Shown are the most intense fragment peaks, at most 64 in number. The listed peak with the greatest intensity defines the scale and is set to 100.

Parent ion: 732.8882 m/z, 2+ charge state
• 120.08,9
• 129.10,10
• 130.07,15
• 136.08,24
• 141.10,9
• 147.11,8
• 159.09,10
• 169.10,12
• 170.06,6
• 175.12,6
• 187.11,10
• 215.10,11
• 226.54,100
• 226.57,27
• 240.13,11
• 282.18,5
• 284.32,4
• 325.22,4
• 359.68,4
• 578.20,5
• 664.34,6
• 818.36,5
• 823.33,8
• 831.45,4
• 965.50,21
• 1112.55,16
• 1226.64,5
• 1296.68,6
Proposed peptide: APALFGMIASAYPR
Certainty: high
Calculated mass: 1463.7595 Da | Precursor error: +1.6 ppm | Explained intensity: 34% | Cleavages seen: 6 of 13 | Protein: Protein PNS1 (FOMPIDRAFT_1153435, S8DKN4) | Location: 489-502
Peak identities:
• 120.08,9 "imm F"
• 129.10,10 "?"
• 130.07,15 "?"
• 136.08,24 "imm Y"
• 141.10,9 "a2"
• 147.11,8 "?"
• 159.09,10 "?"
• 169.10,12 "b2"
• 170.06,6 "?"
• 175.12,6 "y1"
• 187.11,10 "?"
• 215.10,11 "?"
• 226.54,100 "?"
• 226.57,27 "?"
• 240.13,11 "b3"
• 282.18,5 "PAL internal"
• 284.32,4 "?"
• 325.22,4 "?"
• 359.68,4 "?"
• 578.20,5 "?"
• 664.34,6 "y6"
• 818.36,5 "?"
• 823.33,8 "?"
• 831.45,4 "?"
• 965.50,21 "y9"
• 1112.55,16 "y10"
• 1226.64,5 "?"
• 1296.68,6 "y12"

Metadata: The material is from Fomitopsis pinicola. Enzyme: trypsin. Data were collected on Orbitrap Exploris 480.